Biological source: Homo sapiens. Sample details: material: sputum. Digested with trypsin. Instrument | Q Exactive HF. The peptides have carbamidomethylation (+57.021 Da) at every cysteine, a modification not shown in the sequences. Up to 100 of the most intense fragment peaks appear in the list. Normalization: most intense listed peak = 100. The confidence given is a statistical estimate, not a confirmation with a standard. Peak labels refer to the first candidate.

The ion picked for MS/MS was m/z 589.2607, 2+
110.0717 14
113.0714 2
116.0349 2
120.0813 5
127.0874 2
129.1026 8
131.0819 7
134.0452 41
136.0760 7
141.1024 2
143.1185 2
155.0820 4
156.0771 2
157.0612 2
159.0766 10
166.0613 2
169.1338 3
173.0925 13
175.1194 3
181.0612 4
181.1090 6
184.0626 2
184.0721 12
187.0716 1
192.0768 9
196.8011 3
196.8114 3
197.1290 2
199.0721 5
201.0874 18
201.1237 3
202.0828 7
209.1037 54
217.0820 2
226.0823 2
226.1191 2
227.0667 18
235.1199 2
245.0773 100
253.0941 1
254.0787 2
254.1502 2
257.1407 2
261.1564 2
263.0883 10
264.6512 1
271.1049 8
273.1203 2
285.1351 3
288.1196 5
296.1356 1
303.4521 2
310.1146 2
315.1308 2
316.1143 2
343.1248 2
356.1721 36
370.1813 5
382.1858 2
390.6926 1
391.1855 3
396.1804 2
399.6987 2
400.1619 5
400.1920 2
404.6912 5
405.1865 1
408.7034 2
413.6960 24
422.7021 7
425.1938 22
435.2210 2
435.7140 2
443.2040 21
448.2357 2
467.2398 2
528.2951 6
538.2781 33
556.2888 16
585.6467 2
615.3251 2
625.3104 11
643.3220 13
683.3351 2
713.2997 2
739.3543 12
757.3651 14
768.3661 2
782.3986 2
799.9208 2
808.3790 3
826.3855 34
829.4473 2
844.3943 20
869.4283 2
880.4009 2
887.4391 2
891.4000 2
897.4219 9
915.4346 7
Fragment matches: 110.07 is Imm-H, 116.03 is y1-H2O, 120.08 is Imm-F, 131.08 is int(SA-CO), 134.05 is y1, 159.08 is int(SA), 173.09 is int(AE-CO), 181.11 is a2, 184.07 is int(SN-H2O), 201.09 is int(AE), 201.12 is int(SI), 202.08 is int(SN), 209.10 is b2, 245.08 is y2-H2O, 257.14 is int(HF-CO), 263.09 is y2, 273.12 is int(NSA), 285.14 is int(HF), 288.12 is int(SAE), 316.11 is y3-H2O, 356.17 is b3, 370.18 is b7-H2O++, 413.70 is b8-H2O++, 422.70 is b8++, 425.19 is b4-H2O, 443.20 is b4, 528.30 is a5, 538.28 is b5-H2O, 556.29 is b5, 615.33 is a6, 625.31 is b6-H2O, 643.32 is b6, 739.35 is b7-H2O, 757.37 is b7, 826.39 is b8-H2O, 844.39 is b8, 887.44 is a9, 897.42 is b9-H2O, 915.43 is b9
Putative IDs:
  AHFSISNSAED | high
Chemical formula: C49H72N14O20; Calculated monoisotopic mass: 1176.5047 Da; Precursor error: +1.8 ppm; Share of listed intensity explained: 78%; Backbone bonds with an ion: 9 of 10; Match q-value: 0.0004; Order taken from the database: A1-H2